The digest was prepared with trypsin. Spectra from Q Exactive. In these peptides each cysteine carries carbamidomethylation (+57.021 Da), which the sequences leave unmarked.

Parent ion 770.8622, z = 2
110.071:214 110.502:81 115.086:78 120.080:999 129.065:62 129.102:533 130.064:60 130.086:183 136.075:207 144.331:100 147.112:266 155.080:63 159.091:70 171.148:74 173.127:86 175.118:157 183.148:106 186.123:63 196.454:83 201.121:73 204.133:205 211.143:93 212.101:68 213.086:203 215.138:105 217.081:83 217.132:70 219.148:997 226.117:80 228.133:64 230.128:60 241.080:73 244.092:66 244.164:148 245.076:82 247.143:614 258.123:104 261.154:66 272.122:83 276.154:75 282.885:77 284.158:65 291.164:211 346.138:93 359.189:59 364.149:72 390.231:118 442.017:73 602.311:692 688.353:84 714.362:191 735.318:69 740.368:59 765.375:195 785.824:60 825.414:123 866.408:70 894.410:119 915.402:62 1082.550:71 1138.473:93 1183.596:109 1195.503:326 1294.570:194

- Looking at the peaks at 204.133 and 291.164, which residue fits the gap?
  The gap equals 87.031 and corresponds to serine (S), which has a residue mass of 87.032.

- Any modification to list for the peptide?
  No, there is none to report.

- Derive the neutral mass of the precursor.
  Mass (neutral) 1539.710 Da, computed as (m/z − 1.00728) × 2.

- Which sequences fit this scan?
  FVVGDEEYPDVSGK
Assignment confidence: almost certain

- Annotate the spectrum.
  120.080 immonium F; 129.102 y1-H2O+; 130.086 y1-NH3+; 136.075 immonium Y; 147.112 y1+; 186.123 y2-H2O+; 204.133 y2+; 213.086 int. PD; 217.081 int. DE-CO; 219.148 a2+; 245.076 int. DE; 247.143 b2+; 272.122 int. VGD; 291.164 y3+; 390.231 y4+; 602.311 y6+; 765.375 y7+; 894.410 y8+; 1138.473 y10+; 1195.503 y11+; 1294.570 y12+

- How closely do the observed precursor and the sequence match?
  The calculated m/z comes out at 770.8619, for an error of +0.4 ppm.

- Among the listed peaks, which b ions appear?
  b2.